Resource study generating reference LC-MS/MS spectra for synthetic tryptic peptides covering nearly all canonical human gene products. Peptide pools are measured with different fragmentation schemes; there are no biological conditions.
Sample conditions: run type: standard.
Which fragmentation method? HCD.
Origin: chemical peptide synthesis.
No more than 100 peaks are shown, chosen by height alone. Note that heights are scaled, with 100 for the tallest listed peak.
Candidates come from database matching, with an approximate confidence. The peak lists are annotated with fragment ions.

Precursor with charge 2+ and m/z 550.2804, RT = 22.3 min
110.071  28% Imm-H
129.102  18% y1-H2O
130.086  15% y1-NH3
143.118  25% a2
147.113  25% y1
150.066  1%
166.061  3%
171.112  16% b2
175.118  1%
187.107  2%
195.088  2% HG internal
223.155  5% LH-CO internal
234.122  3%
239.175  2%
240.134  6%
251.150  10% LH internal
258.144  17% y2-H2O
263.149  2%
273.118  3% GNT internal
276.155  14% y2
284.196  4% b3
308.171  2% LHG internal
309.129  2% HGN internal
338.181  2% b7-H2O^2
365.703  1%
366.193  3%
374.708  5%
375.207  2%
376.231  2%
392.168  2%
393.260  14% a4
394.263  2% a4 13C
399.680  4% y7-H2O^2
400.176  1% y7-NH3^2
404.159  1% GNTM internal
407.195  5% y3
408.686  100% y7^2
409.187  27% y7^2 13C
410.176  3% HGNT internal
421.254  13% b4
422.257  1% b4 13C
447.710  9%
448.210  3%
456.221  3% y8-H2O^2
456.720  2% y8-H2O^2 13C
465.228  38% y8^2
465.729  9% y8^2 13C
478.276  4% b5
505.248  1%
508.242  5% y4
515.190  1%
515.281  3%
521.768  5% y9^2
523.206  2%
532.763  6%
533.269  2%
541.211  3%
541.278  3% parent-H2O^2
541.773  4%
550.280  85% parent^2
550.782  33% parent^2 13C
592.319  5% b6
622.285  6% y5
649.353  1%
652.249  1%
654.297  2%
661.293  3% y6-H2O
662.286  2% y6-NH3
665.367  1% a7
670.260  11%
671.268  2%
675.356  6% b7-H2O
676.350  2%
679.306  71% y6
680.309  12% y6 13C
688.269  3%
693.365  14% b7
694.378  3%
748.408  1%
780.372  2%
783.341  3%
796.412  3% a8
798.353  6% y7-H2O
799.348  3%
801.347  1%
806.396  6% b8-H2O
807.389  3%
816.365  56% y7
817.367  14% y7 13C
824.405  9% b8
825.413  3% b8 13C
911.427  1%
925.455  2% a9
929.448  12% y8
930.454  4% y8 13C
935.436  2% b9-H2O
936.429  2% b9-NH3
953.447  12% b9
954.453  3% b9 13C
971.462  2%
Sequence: GLLHGNTMEK
ID confidence: secure, 99%
Not ruled out: none close
Modified residues: none
Molecular formula: C46H78N14O15S
Calculated monoisotopic mass: 1098.5492 Da
Bonds covered: 9 of 9
Residues whose order the peaks leave open: none